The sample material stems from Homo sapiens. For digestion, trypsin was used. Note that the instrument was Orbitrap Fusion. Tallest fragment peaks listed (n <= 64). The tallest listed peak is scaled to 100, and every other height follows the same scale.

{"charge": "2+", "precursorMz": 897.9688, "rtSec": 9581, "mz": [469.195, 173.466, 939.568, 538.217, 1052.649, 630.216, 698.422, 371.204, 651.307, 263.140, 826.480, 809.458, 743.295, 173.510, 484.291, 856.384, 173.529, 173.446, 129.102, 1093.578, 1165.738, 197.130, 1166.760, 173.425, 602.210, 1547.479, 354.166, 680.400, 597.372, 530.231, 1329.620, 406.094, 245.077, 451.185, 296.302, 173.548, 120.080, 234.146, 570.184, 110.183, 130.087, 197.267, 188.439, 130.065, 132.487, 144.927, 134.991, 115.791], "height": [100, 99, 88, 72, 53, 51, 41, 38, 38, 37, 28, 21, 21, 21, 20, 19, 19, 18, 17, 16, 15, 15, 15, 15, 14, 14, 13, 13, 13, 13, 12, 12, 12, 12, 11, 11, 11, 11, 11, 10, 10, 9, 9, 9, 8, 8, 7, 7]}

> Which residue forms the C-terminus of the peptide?
Lysine, written K.

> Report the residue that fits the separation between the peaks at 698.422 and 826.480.
The interval measures 128.058 and matches glutamine (Q), residue mass 128.059.

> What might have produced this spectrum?
1) (-17.03)-QLEDC(+58.01)LILQTLLHSK | 0.99

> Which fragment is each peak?
y1-H2O+	129.102
y1-NH3+	130.087
a2+	197.130
y2+	234.146
int(ED)	245.077
b3+	354.166
y3+	371.204
int(EDC(+58.01))	406.094
b4-H2O+	451.185
b4+	469.195
y4+	484.291
y5+	597.372
b5+	630.216
y6+	698.422
b6+	743.295
y7-NH3+	809.458
y7+	826.480
b7+	856.384
y8+	939.568
y9+	1052.649
y10+	1165.738

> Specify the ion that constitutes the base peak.
It is b4+ at m/z 469.195: the first 4 residues (QLED), charge 1+.

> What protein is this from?
Rab3 GTPase-activating protein non-catalytic subunit (RAB3GAP2, Q9H2M9), residues 892 to 906.